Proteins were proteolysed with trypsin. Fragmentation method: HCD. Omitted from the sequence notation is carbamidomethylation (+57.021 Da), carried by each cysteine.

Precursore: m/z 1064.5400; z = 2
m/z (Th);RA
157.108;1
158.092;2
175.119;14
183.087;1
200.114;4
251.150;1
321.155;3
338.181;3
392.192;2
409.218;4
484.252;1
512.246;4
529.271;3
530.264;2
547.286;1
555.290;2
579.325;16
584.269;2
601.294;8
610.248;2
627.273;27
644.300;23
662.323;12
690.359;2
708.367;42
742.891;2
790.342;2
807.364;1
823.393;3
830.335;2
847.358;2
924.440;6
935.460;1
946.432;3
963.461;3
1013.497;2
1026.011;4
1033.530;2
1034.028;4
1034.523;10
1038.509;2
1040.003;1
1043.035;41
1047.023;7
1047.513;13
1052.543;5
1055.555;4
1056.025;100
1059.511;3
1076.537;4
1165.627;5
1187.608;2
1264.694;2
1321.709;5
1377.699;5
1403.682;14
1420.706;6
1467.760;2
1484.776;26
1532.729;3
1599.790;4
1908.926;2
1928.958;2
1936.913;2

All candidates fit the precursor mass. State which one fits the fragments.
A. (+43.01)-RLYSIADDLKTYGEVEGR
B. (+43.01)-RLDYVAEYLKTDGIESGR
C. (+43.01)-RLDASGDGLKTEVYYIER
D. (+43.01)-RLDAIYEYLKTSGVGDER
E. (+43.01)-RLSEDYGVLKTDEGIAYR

Result: E, (+43.01)-RLSEDYGVLKTDEGIAYR.

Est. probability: 0.99
Fragment ions:
175.119: y1 +R
338.181: y2 +Y
409.218: y3 +A
579.325: y5 +GI
708.367: y6 +E
823.393: y7 +D
924.440: y8 +T
1052.543: y9 +K
1165.627: y10 +L
1264.694: y11 +V
1321.709: y12 +G
1484.776: y13 +Y
742.891: y13^2
1599.790: y14 +D
1928.958: y17 +LSE
200.114: b1 +(+43.01)-R
529.271: b4 +LSE
644.300: b5 +D
807.364: b6 +Y
963.461: b8 +GV
1076.537: b9 +L
1420.706: b12 +KTD
157.108: y1-H2O
158.092: y1-NH3
321.155: y2-NH3
392.192: y3-NH3
690.359: y6-H2O
1034.523: y9-H2O
1467.760: y13-NH3
512.246: b4-NH3
627.273: b5-NH3
790.342: b6-NH3
847.358: b7-NH3
946.432: b8-NH3
1059.511: b9-NH3
530.264: b9-NH3^2
1187.608: b10-NH3
1403.682: b12-NH3
1532.729: b13-NH3
1936.913: b17-NH3
935.460: a8
1056.025: parent-NH3^2